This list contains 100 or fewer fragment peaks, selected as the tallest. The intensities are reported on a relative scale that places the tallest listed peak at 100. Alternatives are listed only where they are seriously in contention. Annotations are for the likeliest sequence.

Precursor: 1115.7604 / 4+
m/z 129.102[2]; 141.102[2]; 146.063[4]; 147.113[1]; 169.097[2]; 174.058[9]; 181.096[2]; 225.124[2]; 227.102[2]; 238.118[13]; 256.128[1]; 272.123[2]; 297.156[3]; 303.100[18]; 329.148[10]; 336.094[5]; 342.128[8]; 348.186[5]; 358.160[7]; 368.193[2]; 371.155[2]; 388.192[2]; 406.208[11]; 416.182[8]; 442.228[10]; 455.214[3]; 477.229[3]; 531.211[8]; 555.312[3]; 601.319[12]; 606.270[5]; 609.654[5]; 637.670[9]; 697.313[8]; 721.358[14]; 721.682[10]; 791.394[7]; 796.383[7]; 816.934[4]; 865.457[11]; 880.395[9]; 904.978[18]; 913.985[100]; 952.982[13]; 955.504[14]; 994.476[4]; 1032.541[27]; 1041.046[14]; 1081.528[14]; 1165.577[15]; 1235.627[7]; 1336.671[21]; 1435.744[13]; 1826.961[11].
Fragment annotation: 147.113 [y1 +K], 601.319 [y5], 816.934 [y15(2+)], 865.457 [y16(2+) +P], 1826.961 [y17 +P], 913.985 [y17(2+)], 609.654 [y17(3+)], 1081.528 [y20(2+) +PGT(ph)], 721.358 [y20(3+)], 1165.577 [y22(2+) +PA], 174.058 [b1 +(ac)-M], 303.100 [b2 +E], 416.182 [b3 +L], 531.211 [b4 +D], 129.102 [y1-H2O], 904.978 [y17-H2O(2+)], 955.504 [y18-H3PO4(2+)], 1032.541 [y20-H3PO4(2+)], 880.395 [b16-H3PO4(2+)], 146.063 [a1], 388.192 [a3], 141.102 [internal PA-CO], 169.097 [internal PA], 227.102 [internal PE], 238.118 [internal PGT-H2O], 256.128 [internal PGT], 272.123 [internal SSP], 336.094 [internal PGT(ph)], 342.128 [internal PED], 358.160 [internal ELD], 455.214 [internal PEDL]
Candidates:
#1 (ac)-MELDLS(ph)PPHLSSSPEDLC(cam)PAPGT(ph)PPGTPRPPDTPLPEEVK: 0.40
#2 (ac)-MELDLSPPHLSSS(ph)PEDLC(cam)PAPGT(ph)PPGTPRPPDTPLPEEVK: 0.30
#3 (ac)-MELDLSPPHLSS(ph)SPEDLC(cam)PAPGT(ph)PPGTPRPPDTPLPEEVK: 0.10
#4 (ac)-MELDLSPPHLS(ph)SSPEDLC(cam)PAPGT(ph)PPGTPRPPDTPLPEEVK: 0.10
Localization is not certain.
From protein: Growth factor receptor-bound protein 7 (GRB7, Q14451)
Location: 1-40
Organism: Homo sapiens
Neutral mass: 4459.012 Da

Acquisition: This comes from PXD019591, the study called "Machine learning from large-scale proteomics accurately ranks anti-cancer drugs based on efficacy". The sample was obtained from Homo sapiens. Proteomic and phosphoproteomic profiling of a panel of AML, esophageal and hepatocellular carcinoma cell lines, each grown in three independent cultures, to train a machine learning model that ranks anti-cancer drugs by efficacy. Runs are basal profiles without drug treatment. Sample conditions: material: cancer cell line. The sample was digested using trypsin. The mass spectrometer was Q Exactive Plus.